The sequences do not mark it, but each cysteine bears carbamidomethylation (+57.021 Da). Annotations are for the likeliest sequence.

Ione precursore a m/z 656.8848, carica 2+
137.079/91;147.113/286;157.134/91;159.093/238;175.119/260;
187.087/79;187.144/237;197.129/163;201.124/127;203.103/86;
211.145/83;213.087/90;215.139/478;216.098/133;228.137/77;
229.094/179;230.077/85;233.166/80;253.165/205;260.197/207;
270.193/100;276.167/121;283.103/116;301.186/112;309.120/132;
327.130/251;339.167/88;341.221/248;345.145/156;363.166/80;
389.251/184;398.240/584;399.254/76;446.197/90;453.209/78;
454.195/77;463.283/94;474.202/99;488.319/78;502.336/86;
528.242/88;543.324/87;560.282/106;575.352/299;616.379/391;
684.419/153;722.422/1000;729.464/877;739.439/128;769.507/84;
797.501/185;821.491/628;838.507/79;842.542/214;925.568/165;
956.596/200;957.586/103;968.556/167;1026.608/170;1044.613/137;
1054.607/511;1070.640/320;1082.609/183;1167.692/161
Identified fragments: 175.12 (y1+), 215.14 (a2+), 276.17 (y2+), 339.17 (b3-H2O+), 341.22 (internal-NIL), 389.25 (y3+), 453.21 (b4-H2O+), 454.20 (b4-NH3+), 502.34 (y4+), 616.38 (y5+), 729.46 (y6+), 842.54 (y7+), 956.60 (y8+), 1070.64 (y9+)
Putative IDs:
  EINNILNIITR (99%)
PTMs: none
Formula: C57H101N17O18
Intensity explained: 29%
Bonds covered: 9 of 10
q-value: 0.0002
Likely interfering peptide: ETNFVFSSLLR (2+), giving 488.32 (y4+), 575.35 (y5+), 722.42 (y6+), 821.49 (y7+), 968.56 (y8+), 1082.61 (y9+)

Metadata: Conditions of this sample: organism: Plasmodium falciparum; strain: NF54; extract: streptavidin pull-down of biotinylated proteins; method: nanoLC-MS/MS Orbitrap Exploris 480 DDA positive mode. Cleavage enzyme: trypsin. Fragmentation by HCD.